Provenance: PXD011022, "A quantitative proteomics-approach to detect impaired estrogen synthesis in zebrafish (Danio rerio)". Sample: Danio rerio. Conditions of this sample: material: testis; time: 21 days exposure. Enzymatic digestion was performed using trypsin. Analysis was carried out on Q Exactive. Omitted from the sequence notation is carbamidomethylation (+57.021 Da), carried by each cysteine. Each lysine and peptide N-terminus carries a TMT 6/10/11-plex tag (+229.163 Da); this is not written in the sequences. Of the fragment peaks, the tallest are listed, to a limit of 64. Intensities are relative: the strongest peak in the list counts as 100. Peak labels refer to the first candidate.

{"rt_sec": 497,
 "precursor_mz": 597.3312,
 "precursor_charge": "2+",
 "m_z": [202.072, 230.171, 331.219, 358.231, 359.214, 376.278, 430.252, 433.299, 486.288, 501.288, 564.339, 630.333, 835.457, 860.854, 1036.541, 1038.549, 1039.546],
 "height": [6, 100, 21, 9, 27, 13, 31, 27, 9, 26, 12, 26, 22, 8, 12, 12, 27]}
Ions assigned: 376.278 [y(1) +K]; 433.299 [y(2) +G]; 564.339 [y(3) +M]; 835.457 [y(6) +AAE]; 359.214 [b(1) +E]; 430.252 [b(2) +A]; 501.288 [b(3) +A]; 630.333 [b(4) +E]; 331.219 [a(1)]; 230.171 [whole tag]
ID: EAAEMGK
Assignment confidence: 0.99
Calculated monoisotopic mass: 1192.6528 Da
Backbone bonds with an ion: 6 of 6
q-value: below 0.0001
Precursor neutral mass: 1192.648 Da
Order not shown by the fragments: none